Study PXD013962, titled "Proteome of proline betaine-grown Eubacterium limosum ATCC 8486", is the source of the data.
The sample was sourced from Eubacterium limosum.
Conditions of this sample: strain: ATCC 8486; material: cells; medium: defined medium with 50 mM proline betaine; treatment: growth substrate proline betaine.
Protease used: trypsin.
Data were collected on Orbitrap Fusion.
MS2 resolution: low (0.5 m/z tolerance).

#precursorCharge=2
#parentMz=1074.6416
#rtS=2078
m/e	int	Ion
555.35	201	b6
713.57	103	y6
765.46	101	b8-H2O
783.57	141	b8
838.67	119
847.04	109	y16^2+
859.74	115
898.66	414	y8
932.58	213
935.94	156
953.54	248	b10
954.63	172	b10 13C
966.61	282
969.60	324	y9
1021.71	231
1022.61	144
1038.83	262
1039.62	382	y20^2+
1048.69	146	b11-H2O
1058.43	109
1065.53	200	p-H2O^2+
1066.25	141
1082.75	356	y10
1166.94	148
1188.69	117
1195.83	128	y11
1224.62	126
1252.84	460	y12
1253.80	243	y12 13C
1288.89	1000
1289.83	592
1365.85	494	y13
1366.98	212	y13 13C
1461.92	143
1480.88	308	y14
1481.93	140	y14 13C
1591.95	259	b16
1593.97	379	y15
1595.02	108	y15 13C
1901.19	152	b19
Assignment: ALEAAVIDLGIIAGQRPIVTK
Reliability: 99%
Modified residues: none
Calculated mass: 2147.2678 Da
Cleavages seen: 13 of 20
Source protein: Large ribosomal subunit protein uL5 (rplE, A0AAC9QTC4)
Protein positions: 49-69
Species: Eubacterium limosum
Neutral mass: 2147.269 Da